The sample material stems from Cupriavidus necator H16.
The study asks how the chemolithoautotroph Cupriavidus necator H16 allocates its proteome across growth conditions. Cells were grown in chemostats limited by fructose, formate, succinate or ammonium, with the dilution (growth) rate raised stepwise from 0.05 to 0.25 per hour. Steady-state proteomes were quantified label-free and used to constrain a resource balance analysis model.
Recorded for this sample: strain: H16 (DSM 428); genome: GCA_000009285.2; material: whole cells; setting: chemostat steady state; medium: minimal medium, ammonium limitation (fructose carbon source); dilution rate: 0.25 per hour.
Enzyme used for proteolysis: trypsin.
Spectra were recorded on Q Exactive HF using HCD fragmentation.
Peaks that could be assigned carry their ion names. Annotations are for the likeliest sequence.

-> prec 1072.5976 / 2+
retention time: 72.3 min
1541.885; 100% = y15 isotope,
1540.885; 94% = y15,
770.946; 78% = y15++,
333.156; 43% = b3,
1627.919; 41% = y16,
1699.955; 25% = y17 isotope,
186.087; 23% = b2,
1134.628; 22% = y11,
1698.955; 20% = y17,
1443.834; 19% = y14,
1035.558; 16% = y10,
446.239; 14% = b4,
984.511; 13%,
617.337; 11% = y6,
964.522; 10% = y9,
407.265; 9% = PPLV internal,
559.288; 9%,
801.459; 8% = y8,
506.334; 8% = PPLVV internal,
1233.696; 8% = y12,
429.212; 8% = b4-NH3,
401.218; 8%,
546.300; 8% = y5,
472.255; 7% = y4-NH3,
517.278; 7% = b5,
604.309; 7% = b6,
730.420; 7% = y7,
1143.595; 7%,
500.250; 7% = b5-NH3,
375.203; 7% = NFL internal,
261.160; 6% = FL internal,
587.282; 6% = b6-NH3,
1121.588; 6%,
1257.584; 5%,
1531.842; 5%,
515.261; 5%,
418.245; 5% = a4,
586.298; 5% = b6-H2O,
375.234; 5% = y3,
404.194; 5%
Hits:
  ANFLASPPLVVAYAIAGNVTR [near certain, 98%]
Formula: C99H158N26O27 | Share of listed intensity explained: 91% | Bond coverage: 15 of 20 | Protein: Aconitate hydratase (acnA, Q0K8F1) | Location: 547-567 | Order not shown by the fragments: A1-N2, P8-L9, G17-N18, V19-R21